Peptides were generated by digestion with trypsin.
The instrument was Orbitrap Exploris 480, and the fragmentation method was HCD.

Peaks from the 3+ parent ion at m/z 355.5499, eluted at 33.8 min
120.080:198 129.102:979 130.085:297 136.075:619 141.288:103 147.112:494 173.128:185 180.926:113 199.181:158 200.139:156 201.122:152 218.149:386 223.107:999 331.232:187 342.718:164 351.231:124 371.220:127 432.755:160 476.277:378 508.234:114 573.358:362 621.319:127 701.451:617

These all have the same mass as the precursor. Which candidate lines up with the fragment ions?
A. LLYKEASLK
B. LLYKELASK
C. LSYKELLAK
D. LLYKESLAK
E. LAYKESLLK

Option C.

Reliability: very strong
Matched peaks: 129.102 [y1-H2O+], 136.075 [immonium Y], 701.451 [y6+], 147.112 [y1+], 218.149 [y2+], 476.277 [y8++], 573.358 [y5+], 130.085 [y1-NH3+], 331.232 [y3+], 173.128 [a2+], 342.718 [y6-NH3++], 432.755 [y7++], 200.139 [y2-H2O+], 201.122 [b2+], 621.319 [b5+], 351.231 [y6++], 508.234 [int. SYKE]